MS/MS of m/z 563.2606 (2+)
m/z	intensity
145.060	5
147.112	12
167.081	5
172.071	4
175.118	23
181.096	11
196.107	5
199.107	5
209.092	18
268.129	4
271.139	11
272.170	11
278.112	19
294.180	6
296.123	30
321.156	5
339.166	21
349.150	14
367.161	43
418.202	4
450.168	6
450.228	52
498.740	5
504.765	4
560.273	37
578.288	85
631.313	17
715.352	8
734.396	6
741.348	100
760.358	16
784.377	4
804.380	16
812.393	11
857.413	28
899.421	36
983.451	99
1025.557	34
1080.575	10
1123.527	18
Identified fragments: 175.118 y1, 199.107 a2, 209.092 b2-H2O, 296.123 b3-H2O, 367.161 b4-H2O, 450.228 y4, 498.740 y9++, 560.273 y5-H2O, 578.288 y5, 741.348 y6, 812.393 y7, 899.421 y8
Putative peptide: EPSAYQSSTR
Certainty: 99%
Lower-ranked matches: none found
Mods: none
Molecular formula: C46H72N14O19
Theoretical neutral mass: 1124.5098 Da
Matched intensity: 52%
Bonds covered: 7 of 9
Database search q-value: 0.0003
Source protein: Cyclin-dependent kinase 12 (CDK12, Q9NYV4)
Residues: 281-290
Protein's organism: Homo sapiens

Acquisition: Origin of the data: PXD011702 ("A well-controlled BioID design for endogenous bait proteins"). The biological source of the sample is Homo sapiens. Sample conditions: strain: HCT116; material: cells; treatment: doxorubicin and biotin; dose: doxorubicin 1 µM; biotin 50 µM; time: 24 h; medium: McCoy's 5A with dialyzed FBS; extract: streptavidin enrichment of biotinylated proteins. The proteins were cleaved with trypsin. The spectra were recorded on Q Exactive. Fragment peaks have been charge-reduced to 1+ wherever their charge could be determined.